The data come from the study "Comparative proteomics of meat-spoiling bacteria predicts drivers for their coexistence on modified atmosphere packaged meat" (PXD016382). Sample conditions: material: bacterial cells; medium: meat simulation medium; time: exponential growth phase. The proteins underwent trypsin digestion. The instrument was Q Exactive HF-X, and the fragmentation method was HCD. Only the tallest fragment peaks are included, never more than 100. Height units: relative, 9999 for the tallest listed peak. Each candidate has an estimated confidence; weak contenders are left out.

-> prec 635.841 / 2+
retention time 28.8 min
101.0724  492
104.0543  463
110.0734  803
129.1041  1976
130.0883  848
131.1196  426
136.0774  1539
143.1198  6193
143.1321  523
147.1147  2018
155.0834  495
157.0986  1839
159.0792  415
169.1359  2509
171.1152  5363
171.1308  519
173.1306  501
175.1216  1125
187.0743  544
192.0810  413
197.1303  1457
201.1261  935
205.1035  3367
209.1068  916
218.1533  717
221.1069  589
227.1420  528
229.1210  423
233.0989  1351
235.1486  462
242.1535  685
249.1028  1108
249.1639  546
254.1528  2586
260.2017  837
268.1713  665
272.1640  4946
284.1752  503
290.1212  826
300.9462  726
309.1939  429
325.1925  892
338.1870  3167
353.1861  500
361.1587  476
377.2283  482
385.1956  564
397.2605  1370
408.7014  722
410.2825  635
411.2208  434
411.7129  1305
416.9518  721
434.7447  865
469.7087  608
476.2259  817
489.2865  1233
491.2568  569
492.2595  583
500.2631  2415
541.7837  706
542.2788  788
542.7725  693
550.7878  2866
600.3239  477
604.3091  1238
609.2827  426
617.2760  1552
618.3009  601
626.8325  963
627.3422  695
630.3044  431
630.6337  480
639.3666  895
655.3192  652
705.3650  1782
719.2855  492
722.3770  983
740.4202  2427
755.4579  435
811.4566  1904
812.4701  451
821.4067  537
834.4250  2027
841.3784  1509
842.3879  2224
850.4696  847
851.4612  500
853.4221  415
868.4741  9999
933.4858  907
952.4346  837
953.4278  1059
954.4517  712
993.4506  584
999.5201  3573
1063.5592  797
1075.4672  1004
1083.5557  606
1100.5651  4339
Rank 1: AVTMGATNQHLK
How sure: very strong, 99%
Close rivals: none close
Molecular formula: C53H91N17O17S; Calculated mass: 1269.6500 Da; Share of listed intensity explained: 55%; Bonds covered: 10 of 11; Neutral mass: 1269.667 Da; Residues whose order the peaks leave open: N8-Q9
Fragment annotation:
immonium Q	101.0724
immonium M	104.0543
immonium H	110.0734
y1-H2O+	129.1041
y1-NH3+	130.0883
a2+	143.1198
y1+	147.1147
b2+	171.1152
internal VT-CO	173.1306
internal VT	201.1261
internal TM-CO	205.1035
internal TM	233.0989
b3-H2O+	254.1528
y2+	260.2017
b3+	272.1640
internal TMG	290.1212
internal TMGA	361.1587
b4-H2O+	385.1956
y3+	397.2605
y8++	434.7447
y9-H2O++	491.2568
y9++	500.2631
y10-H2O++	541.7837
y10-NH3++	542.2788
y10++	550.7878
y11++	600.3239
precursor-H2O++	626.8325
y5+	639.3666
y6+	740.4202
y7+	811.4566
y8-H2O+	850.4696
y8+	868.4741
y9+	999.5201
y10+	1100.5651